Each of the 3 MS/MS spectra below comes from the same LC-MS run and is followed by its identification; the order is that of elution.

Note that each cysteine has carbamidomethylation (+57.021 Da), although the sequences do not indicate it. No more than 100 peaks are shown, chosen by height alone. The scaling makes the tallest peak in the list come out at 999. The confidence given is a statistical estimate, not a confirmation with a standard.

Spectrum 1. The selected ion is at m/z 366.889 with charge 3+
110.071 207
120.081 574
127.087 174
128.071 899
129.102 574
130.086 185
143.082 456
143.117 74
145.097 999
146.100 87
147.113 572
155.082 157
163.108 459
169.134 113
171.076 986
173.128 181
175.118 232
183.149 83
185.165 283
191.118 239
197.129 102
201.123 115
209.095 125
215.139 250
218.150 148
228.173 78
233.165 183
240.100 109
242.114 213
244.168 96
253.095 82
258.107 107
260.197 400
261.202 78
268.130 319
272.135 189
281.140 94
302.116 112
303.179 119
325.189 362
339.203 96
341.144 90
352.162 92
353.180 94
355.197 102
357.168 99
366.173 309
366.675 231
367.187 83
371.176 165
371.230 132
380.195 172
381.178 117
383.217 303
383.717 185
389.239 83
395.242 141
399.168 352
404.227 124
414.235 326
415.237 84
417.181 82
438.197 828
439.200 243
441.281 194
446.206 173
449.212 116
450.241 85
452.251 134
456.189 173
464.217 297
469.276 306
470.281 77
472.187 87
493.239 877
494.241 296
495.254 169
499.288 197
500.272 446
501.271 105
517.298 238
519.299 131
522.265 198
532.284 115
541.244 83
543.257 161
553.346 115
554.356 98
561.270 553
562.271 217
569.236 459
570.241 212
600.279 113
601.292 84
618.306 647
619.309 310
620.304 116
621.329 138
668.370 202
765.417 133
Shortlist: {"KVPSGLQELK": "good, 90%"}
Assigned peaks:
y1-H2O+ 129.102
y1-NH3+ 130.086
y1+ 147.113
b2+ 228.173
y2+ 260.197
y2+ isotope 261.202
y3-H2O+ 371.230
y3+ 389.239
a5+ 441.281
b5-NH3+ 452.251
b5+ 469.276
b5+ isotope 470.281
y4-H2O+ 499.288
y4-NH3+ 500.272
y4-NH3+ isotope 501.271
y4+ 517.298

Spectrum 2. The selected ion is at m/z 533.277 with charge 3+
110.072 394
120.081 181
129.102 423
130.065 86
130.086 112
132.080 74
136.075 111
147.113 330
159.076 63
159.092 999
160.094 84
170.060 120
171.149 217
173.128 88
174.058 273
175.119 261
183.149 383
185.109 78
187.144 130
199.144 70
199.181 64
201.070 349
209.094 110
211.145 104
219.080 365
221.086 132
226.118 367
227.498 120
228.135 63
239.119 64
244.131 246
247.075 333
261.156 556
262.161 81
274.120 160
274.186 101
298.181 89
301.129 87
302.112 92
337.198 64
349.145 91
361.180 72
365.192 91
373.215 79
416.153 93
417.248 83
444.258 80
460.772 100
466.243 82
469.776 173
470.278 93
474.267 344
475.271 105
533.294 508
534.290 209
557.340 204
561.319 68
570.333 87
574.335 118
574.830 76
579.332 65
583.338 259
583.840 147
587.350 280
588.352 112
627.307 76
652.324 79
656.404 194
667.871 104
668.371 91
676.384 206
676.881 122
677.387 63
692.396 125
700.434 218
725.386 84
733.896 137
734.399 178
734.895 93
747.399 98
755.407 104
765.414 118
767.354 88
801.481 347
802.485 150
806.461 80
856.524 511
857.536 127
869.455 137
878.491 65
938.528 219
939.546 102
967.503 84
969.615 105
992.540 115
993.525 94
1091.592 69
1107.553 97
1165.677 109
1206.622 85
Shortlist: {"MDWGGLHTILGGVNK": "firm, 99%"}
Assigned peaks:
imm H 110.072
y1-H2O+ 129.102
y1-NH3+ 130.086
y1+ 147.113
imm W 159.092
imm W isotope 160.094
a2+ 219.080
internal GGL 228.135
y2-NH3+ 244.131
b2+ 247.075
y2+ 261.156
y2+ isotope 262.161
internal DW-CO 274.120
internal WGG 301.129
internal DW 302.112
internal GGLH 365.192
y4+ 417.248
y9-H2O++ 460.772
y9++ 469.776
y9++ isotope 470.278
y5+ 474.267
y5+ isotope 475.271
y6-NH3+ 570.333
y12-H2O++ 574.335
y12-NH3++ 574.830
y12++ 583.338
y12++ isotope 583.840
y6+ 587.350
y6+ isotope 588.352
y13-NH3++ 667.871
y13-NH3++ isotope 668.371
y13++ 676.384
y13++ isotope 676.881
y13++ 2nd isotope 677.387
y7+ 700.434
y14-NH3++ 725.386
y14++ 733.896
y14++ isotope 734.399
y14++ 2nd isotope 734.895
y8+ 801.481
y8+ isotope 802.485
y9+ 938.528
y12+ 1165.677

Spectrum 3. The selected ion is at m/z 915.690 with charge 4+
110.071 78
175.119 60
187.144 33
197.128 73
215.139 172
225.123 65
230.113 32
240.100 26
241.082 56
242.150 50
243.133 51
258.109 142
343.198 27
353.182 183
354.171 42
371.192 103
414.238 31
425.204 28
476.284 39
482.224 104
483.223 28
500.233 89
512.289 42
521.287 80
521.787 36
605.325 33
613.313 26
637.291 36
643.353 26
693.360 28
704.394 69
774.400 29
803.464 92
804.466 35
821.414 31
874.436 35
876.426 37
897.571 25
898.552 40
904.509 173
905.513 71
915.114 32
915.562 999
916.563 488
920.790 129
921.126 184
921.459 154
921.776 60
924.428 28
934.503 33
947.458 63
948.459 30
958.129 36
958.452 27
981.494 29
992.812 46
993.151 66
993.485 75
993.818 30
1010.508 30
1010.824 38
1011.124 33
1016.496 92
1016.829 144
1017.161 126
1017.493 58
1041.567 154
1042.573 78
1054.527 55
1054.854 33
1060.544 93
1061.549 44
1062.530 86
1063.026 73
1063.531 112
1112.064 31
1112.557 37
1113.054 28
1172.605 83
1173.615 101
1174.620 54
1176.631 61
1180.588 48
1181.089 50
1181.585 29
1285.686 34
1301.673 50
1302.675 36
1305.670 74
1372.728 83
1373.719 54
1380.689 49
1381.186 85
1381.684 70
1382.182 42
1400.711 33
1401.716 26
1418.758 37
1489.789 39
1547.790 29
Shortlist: {"ELQEIASEPDSTHVYNVAEFDLMHTVVESLTR": "firm, 99%"}
Assigned peaks:
imm H 110.071
y1+ 175.119
a2+ 215.139
b2-H2O+ 225.123
internal QE-CO 230.113
internal QE-H2O 240.100
internal LQ 242.150
b2+ 243.133
internal QE 258.109
a3+ 343.198
b3-H2O+ 353.182
b3-NH3+ 354.171
b3+ 371.192
y4+ 476.284
b4-H2O+ 482.224
b4-H2O+ isotope 483.223
b4+ 500.233
y9-H2O++ 512.289
y9++ 521.287
y9++ isotope 521.787
y5+ 605.325
b5+ 613.313
internal PDSTHV 637.291
y11++ 643.353
y6+ 704.394
y13++ 774.400
y7+ 803.464
y7+ isotope 804.466
y15++ 874.436
y8+ 904.509
y8+ isotope 905.513
y24+++ 920.790
y24+++ isotope 921.126
y24+++ 2nd isotope 921.459
y26+++ 992.812
y26+++ isotope 993.151
y26+++ 2nd isotope 993.485
y26+++ 3rd isotope 993.818
y27+++ 1016.496
y27+++ isotope 1016.829
y27+++ 2nd isotope 1017.161
y27+++ 3rd isotope 1017.493
y9+ 1041.567
y9+ isotope 1042.573
y18++ 1062.530
y18++ isotope 1063.026
y18++ 2nd isotope 1063.531
y19++ 1112.064
y19++ isotope 1112.557
y19++ 2nd isotope 1113.054
y10+ 1172.605
y10+ isotope 1173.615
y10+ 2nd isotope 1174.620
y20++ 1180.588
y20++ isotope 1181.089
y20++ 2nd isotope 1181.585
y11+ 1285.686
y24++ 1380.689
y24++ isotope 1381.186
y24++ 2nd isotope 1381.684
y24++ 3rd isotope 1382.182
y12+ 1400.711
y12+ isotope 1401.716
y13+ 1547.790

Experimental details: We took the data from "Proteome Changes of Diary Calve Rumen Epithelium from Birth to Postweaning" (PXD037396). Organism of origin: Bos taurus. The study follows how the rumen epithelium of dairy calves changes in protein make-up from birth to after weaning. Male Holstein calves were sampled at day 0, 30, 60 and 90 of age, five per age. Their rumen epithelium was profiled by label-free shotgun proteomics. Experimental condition: strain: Holstein; material: rumen epithelium. Protease: trypsin. MS instrument: Q Exactive HF | fragmentation: HCD.